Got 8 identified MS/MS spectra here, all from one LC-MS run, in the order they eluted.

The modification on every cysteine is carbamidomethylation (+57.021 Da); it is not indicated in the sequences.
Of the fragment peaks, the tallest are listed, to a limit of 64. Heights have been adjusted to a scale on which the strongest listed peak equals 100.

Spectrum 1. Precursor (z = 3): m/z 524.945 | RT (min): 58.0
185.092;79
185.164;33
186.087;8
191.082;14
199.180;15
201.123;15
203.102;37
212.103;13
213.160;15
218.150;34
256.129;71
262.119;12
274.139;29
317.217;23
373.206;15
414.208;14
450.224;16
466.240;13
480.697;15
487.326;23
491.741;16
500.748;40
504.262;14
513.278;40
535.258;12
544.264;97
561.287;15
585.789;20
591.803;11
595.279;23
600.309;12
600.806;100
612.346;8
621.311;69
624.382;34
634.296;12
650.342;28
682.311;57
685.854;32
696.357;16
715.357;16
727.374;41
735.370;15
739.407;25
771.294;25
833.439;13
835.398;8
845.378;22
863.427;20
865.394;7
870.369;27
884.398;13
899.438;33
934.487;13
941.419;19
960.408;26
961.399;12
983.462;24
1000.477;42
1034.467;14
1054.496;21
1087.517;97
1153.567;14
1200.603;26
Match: TTAVISTCDHGIVAK
Assignment confidence: near certain
Backbone bonds with an ion: 11 of 14 | Protein: H/ACA ribonucleoprotein complex subunit DKC1 (DKC1, O60832)
Fragment annotation: {"218.150": "y_2", "317.217": "y_3", "487.326": "y_5", "624.382": "y_6", "739.407": "y_7", "899.438": "y_8", "450.224": "y_8^2", "1000.477": "y_9", "500.748": "y_9^2", "1087.517": "y_10", "544.264": "y_10^2", "1200.603": "y_11", "600.806": "y_11^2", "650.342": "y_12^2", "685.854": "y_13^2", "203.102": "b_2", "274.139": "b_3", "373.206": "b_4", "201.123": "y_2-17", "983.462": "y_9-17", "491.741": "y_9-18^2", "535.258": "y_10-18^2", "591.803": "y_11-18^2", "727.374": "y_14-18^2", "185.092": "b_2-18", "256.129": "b_3-18", "185.164": "int. VI-28", "213.160": "int. VI"}

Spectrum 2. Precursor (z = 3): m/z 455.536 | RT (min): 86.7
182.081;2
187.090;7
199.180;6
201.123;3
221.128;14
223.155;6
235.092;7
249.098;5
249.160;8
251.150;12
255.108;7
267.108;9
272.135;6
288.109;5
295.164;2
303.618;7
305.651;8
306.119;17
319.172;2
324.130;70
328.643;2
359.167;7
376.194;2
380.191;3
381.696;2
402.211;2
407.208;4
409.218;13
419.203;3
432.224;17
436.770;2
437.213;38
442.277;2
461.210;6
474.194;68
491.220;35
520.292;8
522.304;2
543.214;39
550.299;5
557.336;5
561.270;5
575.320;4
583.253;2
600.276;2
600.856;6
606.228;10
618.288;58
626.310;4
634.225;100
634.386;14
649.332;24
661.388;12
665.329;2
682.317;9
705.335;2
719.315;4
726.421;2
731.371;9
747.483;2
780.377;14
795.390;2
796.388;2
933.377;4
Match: DRSDCLGEHLY
Assignment confidence: near certain
Backbone bonds with an ion: 9 of 10 | Protein: Methylosome subunit pICln (CLNS1A, P54105)
Fragment annotation: {"182.081": "y_1", "295.164": "y_2", "432.224": "y_3", "561.270": "y_4", "618.288": "y_5", "731.371": "y_6", "272.135": "b_2", "359.167": "b_3", "474.194": "b_4", "634.225": "b_5", "933.377": "b_8", "600.276": "y_5-18", "255.108": "b_2-17", "583.253": "b_10-18^2", "606.228": "a_5", "306.119": "int. GEH-18", "324.130": "int. GEH", "380.191": "int. EHL", "437.213": "int. LGEH"}

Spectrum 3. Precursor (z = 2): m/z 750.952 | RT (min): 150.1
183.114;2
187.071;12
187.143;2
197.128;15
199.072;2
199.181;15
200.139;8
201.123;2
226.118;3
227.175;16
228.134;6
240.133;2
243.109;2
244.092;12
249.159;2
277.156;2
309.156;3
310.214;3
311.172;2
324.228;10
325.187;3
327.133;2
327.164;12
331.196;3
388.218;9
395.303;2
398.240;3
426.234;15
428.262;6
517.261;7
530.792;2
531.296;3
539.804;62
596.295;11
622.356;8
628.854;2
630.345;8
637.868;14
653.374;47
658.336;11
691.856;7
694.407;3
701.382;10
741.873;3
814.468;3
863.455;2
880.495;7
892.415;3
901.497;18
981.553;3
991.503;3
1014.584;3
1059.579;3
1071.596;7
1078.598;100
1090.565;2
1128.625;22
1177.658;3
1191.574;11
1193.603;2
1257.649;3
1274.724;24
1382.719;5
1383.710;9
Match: LLPVPTQVPQPVGR
Assignment confidence: near certain
Backbone bonds with an ion: 8 of 13 | Protein: Coiled-coil domain-containing protein 22 (CCDC22, O60826)
Fragment annotation: {"428.262": "y_4", "653.374": "y_6", "880.495": "y_8", "981.553": "y_9", "1078.598": "y_10", "539.804": "y_10^2", "1177.658": "y_11", "1274.724": "y_12", "637.868": "y_12^2", "694.407": "y_13^2", "227.175": "b_2", "324.228": "b_3", "530.792": "y_10-18^2", "531.296": "y_10-17^2", "628.854": "y_12-18^2", "199.181": "a_2", "197.128": "int. PV", "200.139": "int. QV-28", "226.118": "int. PQ", "228.134": "int. QV", "309.156": "int. PTQ-18", "310.214": "int. LPV", "325.187": "int. QVP", "327.164": "int. PTQ", "426.234": "int. VPTQ", "622.356": "int. PVPTQV"}

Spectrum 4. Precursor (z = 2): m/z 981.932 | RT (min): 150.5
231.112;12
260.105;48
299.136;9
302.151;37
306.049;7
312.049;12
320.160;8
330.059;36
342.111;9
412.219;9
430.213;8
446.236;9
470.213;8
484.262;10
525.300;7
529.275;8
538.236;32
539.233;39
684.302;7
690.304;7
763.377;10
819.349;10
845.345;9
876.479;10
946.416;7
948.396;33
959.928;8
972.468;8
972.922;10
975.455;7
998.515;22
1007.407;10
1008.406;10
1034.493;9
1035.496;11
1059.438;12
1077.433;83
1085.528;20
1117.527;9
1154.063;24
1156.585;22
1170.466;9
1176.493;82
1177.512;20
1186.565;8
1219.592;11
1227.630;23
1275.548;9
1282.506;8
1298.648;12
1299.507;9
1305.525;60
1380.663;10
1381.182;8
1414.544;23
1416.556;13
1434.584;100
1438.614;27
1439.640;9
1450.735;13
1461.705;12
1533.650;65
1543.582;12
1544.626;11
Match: GIMQVEEVEEEEDEAAR
Assignment confidence: near certain
Backbone bonds with an ion: 10 of 16 | Protein: Tubulin--tyrosine ligase-like protein 12 (TTLL12, Q14166)
Fragment annotation: {"446.236": "y_4", "690.304": "y_6", "819.349": "y_7", "948.396": "y_8", "1077.433": "y_9", "1176.493": "y_10", "1305.525": "y_11", "1434.584": "y_12", "1533.650": "y_13", "302.151": "b_3", "430.213": "b_4", "529.275": "b_5", "1059.438": "y_9-18", "1416.556": "y_12-18", "972.922": "precursor-18^2", "260.105": "int. MQ"}

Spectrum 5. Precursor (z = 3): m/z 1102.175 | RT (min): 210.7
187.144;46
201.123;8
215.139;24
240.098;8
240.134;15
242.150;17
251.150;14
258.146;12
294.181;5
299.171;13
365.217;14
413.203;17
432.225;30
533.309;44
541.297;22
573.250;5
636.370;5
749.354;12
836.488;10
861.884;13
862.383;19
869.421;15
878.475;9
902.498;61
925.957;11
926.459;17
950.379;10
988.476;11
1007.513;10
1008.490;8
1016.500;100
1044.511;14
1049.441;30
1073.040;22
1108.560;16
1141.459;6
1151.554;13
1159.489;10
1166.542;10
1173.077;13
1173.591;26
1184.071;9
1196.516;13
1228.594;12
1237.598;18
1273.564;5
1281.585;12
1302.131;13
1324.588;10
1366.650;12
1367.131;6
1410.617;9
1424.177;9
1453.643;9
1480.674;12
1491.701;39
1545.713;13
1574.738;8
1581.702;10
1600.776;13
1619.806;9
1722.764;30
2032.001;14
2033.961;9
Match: TLENDEEQ[Deamidated]EALPSLDKPGWYSQGNAVHLY
Assignment confidence: very likely
Backbone bonds with an ion: 14 of 28 | Protein: 5'-nucleotidase domain-containing protein 1 (NT5DC1, Q5TFE4)
Fragment annotation: {"432.225": "y_3", "988.476": "y_9", "1151.554": "y_10", "1491.701": "y_13", "1619.806": "y_14", "2032.001": "y_18", "1016.500": "y_18^2", "1073.040": "y_19^2", "1108.560": "y_20^2", "1173.077": "y_21^2", "1237.598": "y_22^2", "1302.131": "y_23^2", "1366.650": "y_24^2", "1424.177": "y_25^2", "1545.713": "y_27^2", "215.139": "b_2", "573.250": "b_5", "1273.564": "b_11", "1007.513": "y_18-18^2", "1228.594": "y_22-18^2", "187.144": "a_2", "201.123": "int. SL", "251.150": "int. HL", "413.203": "int. PSLD", "541.297": "int. PSLDK"}

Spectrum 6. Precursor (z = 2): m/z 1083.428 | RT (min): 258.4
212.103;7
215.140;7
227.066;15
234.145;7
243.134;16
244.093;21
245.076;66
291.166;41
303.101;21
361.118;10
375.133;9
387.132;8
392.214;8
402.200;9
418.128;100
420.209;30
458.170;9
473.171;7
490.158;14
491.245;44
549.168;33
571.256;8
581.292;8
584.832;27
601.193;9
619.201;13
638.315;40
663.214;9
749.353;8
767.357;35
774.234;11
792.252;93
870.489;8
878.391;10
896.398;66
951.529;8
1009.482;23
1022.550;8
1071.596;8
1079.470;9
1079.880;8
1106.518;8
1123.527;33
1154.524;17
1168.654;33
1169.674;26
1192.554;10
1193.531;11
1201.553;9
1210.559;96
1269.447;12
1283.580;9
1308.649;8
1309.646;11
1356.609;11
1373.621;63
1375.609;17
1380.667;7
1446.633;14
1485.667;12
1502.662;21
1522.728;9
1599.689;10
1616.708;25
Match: [Carbamyl]-MEDMNEYSNIEEFAEGSK
Assignment confidence: near certain
Backbone bonds with an ion: 13 of 17 | Protein: Heterogeneous nuclear ribonucleoprotein D-like (HNRNPDL, O14979)
Fragment annotation: {"234.145": "y_2", "291.166": "y_3", "420.209": "y_4", "491.245": "y_5", "638.315": "y_6", "767.357": "y_7", "896.398": "y_8", "1009.482": "y_9", "1123.527": "y_10", "1210.559": "y_11", "1373.621": "y_12", "1502.662": "y_13", "1616.708": "y_14", "402.200": "y_4-18", "749.353": "y_7-18", "878.391": "y_8-18", "1192.554": "y_11-18", "1193.531": "y_11-17", "1599.689": "y_14-17", "215.140": "int. IE-28", "227.066": "int. ED-18", "243.134": "int. IE", "244.093": "int. NE", "245.076": "int. ED", "361.118": "int. DMN", "375.133": "int. MNE", "490.158": "int. EDMN"}

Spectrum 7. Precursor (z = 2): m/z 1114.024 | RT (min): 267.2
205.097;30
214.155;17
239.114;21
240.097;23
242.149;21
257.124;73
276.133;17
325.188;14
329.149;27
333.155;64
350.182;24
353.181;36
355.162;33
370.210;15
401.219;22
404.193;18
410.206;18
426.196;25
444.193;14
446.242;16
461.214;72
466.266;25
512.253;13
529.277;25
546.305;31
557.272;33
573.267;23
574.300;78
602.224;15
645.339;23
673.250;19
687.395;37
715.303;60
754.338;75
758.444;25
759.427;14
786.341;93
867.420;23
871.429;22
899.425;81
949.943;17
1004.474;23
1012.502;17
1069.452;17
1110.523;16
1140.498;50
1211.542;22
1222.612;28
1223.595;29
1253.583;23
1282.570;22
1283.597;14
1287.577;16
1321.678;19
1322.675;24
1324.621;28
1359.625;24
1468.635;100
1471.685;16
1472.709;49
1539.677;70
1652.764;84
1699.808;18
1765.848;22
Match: GFQQILAGEYDHLPEQAFY via the M+1 peak
Assignment confidence: very likely
Backbone bonds with an ion: 11 of 18 | Protein: ATP synthase F(1) complex subunit beta, mitochondrial (ATP5F1B, P06576)
Fragment annotation: {"329.149": "y_2", "754.338": "y_6", "867.420": "y_7", "1004.474": "y_8", "1282.570": "y_10", "1468.635": "y_12", "1539.677": "y_13", "1652.764": "y_14", "1765.848": "y_15", "205.097": "b_2", "333.155": "b_3", "461.214": "b_4", "574.300": "b_5", "1359.625": "b_12", "1472.709": "b_13", "444.193": "b_4-17", "557.272": "b_5-17", "546.305": "a_5", "214.155": "int. QI-28", "242.149": "int. QI", "257.124": "int. QQ", "276.133": "int. FQ", "355.162": "int. PEQ", "370.210": "int. QQI", "404.193": "int. FQQ", "426.196": "int. PEQA", "573.267": "int. PEQAF"}

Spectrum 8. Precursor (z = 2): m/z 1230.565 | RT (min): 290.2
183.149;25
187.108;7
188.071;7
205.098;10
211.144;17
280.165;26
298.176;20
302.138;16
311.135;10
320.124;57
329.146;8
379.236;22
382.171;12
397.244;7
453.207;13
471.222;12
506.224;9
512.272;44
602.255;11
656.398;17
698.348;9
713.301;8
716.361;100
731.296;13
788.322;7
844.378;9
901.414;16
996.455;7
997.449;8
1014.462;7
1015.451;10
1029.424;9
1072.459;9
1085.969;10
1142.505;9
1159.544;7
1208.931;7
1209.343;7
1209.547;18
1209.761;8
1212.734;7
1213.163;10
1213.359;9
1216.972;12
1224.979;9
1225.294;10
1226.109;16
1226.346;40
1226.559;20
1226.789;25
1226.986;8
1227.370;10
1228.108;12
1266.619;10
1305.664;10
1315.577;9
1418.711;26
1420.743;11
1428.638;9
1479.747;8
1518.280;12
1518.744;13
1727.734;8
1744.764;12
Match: EAQAAMEGLNGQDLMGQPISVDW
Assignment confidence: near certain
Backbone bonds with an ion: 14 of 22 | Protein: RNA-binding protein 8A (RBM8A, Q9Y5S9)
Fragment annotation: {"205.098": "y_1", "320.124": "y_2", "506.224": "y_4", "716.361": "y_6", "329.146": "b_3", "471.222": "b_5", "602.255": "b_6", "731.296": "b_7", "788.322": "b_8", "901.414": "b_9", "1015.451": "b_10", "1072.459": "b_11", "1315.577": "b_13", "1428.638": "b_14", "1744.764": "b_17", "698.348": "y_6-18", "1014.462": "y_9-18", "311.135": "b_3-18", "382.171": "b_4-18", "453.207": "b_5-18", "713.301": "b_7-18", "997.449": "b_10-18", "1727.734": "b_17-17", "280.165": "int. PIS-18", "298.176": "int. PIS", "397.244": "int. PISV", "512.272": "int. PISVD"}

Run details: The biological source of the sample is Homo sapiens. The sample: material: cell lysate tryptic digest; method: 1D RP UHPLC-MS/MS, 360 min gradient. MS2 fragmentation method: HCD.